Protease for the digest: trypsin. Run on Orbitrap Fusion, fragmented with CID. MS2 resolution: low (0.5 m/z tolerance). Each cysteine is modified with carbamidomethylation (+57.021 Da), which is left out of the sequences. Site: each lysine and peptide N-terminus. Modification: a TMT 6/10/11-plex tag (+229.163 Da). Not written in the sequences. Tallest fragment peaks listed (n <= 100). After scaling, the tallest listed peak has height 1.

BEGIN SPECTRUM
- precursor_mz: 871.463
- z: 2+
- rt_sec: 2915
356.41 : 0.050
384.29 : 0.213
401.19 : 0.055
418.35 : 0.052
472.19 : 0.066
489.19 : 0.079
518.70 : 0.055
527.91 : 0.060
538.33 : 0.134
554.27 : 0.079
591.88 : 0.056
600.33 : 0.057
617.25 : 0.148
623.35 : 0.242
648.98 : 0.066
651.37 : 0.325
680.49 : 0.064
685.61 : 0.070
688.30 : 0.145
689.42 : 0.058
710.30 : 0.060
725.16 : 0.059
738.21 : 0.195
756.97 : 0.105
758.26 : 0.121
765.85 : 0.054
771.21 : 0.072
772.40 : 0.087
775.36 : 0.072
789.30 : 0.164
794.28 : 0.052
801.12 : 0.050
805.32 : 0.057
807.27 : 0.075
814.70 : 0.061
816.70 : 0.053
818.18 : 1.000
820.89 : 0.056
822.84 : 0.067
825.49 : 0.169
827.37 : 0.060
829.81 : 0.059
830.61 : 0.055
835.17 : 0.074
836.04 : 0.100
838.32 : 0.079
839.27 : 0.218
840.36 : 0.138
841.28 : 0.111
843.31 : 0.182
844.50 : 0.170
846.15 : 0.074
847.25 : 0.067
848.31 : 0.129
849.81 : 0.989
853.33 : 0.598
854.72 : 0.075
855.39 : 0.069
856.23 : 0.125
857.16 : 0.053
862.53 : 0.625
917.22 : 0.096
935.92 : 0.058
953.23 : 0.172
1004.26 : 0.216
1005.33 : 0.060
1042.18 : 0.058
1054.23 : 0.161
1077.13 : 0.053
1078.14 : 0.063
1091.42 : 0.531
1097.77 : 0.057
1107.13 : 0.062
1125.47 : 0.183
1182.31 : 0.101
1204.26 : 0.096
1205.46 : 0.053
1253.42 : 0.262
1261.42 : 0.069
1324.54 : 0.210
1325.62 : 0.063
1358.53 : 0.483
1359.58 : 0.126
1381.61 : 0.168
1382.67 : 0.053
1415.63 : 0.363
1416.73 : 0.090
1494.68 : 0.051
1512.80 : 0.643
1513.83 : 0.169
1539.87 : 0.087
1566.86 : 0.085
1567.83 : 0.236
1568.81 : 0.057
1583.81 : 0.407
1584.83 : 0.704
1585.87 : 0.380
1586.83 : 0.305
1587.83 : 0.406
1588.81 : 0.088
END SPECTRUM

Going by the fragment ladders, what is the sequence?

A precursor at m/z 871.463 with charge 2+ means a neutral mass of 1740.911 Da.

y series read C-terminus first; origin at water plus a proton (19.018):
y? 489.19: +470.17 = tentatively K(+229.16) + L/I, order unknown
y? 617.25: +128.06 = tentatively Q, or A + G, order unknown
y? 688.30: +71.05 = A
y? 789.30: +101.00 = T
y? 917.22: +127.92 = Q
y? 1004.26: +87.04 = S
y? 1091.42: +87.16 = S
y? 1204.26: +112.84 = L/I
y? 1261.42: +57.16 = G
y? 1358.53: +97.11 = P
y? 1415.63: +57.10 = G
From the final y ion to the full peptide (MH+): 326.29 = P with the terminal +229.16

b series, read from the N-terminus, starting from a proton (1.007):
b2 384.29: +383.28 = tentatively G + P, after taking off the terminal +229.16, order unknown
b4 538.33: +154.04 = tentatively G + P, order unknown
b5 651.37: +113.04 = L/I
b6 738.21: +86.84 = S
b7 825.49: +87.28 = S
b8 953.23: +127.74 = Q
b9 1054.23: +101.00 = T
b10 1125.47: +71.24 = A
b11 1182.31: +56.84 = G
b12 1253.42: +71.11 = A
b13 1324.54: +71.12 = A
b14 1381.61: +57.07 = G
b15 1567.83: +186.22 = W
What remains between the final b ion and the whole peptide (MH+, less water)? 156.08 = R

Match: PGPGLSSQTAGAAGWR, calculated mass 1740.911 Da. These steps cannot tell L from I.

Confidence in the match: confident
Identified fragments: y4 at 489.19, y6 at 617.25, y7 at 688.30, y8 at 789.30, y9 at 917.22, y10 at 1004.26, y11 at 1091.42, y12 at 1204.26, y13 at 1261.42, y14 at 1358.53, y15 at 1415.63, b2 at 384.29, b4 at 538.33, b5 at 651.37, b6 at 738.21, b7 at 825.49, b8 at 953.23, b9 at 1054.23, b10 at 1125.47, b11 at 1182.31, b12 at 1253.42, b13 at 1324.54, b14 at 1381.61, b15 at 1567.83, y3-17 at 401.19, y4-17 at 472.19, y8-18 at 771.21, b7-18 at 807.27, a5 at 623.35, a6 at 710.30, parent-18(2+) at 862.53, y7 isotope at 689.42, y10 isotope at 1005.33, b13 isotope at 1325.62, y14 isotope at 1359.58, b14 isotope at 1382.67, y15 isotope at 1416.73, b15 isotope at 1568.81